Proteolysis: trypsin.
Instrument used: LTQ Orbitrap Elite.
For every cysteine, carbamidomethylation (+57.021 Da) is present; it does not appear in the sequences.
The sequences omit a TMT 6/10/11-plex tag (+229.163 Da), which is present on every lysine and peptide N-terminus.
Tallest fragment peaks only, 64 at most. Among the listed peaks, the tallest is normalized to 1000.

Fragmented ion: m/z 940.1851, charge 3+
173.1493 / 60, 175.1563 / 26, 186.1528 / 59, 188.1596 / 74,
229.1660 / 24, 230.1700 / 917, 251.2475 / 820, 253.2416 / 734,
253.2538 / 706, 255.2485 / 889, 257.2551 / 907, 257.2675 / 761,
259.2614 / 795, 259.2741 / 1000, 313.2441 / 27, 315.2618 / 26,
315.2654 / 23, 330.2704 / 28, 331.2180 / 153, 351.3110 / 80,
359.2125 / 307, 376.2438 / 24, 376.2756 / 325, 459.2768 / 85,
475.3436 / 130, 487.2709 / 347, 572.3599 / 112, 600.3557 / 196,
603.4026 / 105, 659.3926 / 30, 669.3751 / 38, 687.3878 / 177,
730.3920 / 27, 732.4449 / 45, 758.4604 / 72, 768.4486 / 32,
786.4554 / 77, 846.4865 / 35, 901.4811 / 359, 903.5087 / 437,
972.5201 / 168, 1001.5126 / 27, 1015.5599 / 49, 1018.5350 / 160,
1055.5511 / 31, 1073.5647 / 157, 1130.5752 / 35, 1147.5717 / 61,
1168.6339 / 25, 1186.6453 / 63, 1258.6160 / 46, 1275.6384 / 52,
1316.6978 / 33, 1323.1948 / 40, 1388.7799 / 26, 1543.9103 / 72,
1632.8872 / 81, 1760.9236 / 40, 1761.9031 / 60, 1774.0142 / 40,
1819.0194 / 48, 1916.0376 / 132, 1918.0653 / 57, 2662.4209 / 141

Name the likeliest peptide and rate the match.
EQLSVDATLKQEN(+0.98)GNEQVK (confident, 99%)

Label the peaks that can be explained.
376.2756: y1+
475.3436: y2+
603.4026: y3+
732.4449: y4+
846.4865: y5+
903.5087: y6+
1018.5350: y7+
1147.5717: y8+
1275.6384: y9+
1632.8872: y10+
1918.0653: y13+
359.2125: b1+
487.2709: b2+
600.3557: b3+
687.3878: b4+
786.4554: b5+
901.4811: b6+
972.5201: b7+
1073.5647: b8+
1186.6453: b9+
1543.9103: b10+
1916.0376: b13+
1001.5126: y7-NH3+
1258.6160: y9-NH3+
669.3751: b4-H2O+
768.4486: b5-H2O+
1055.5511: b8-H2O+
1168.6339: b9-H2O+
331.2180: a1+
459.2768: a2+
572.3599: a3+
659.3926: a4+
758.4604: a5+
730.3920: internal KQEN(+0.98)
230.1700: intact tag

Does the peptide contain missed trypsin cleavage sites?
1 missed: after K10.

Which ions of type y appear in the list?
y1, y2, y3, y4, y5, y6, y7, y8, y9, y10 and y13.

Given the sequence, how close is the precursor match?
Expected m/z 940.1849; deviation +0.2 ppm.

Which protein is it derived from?
Vitellinogen open beta-sheet domain-containing protein (MGAL_10B011716, A0A8B6HL13), residues 884 to 902.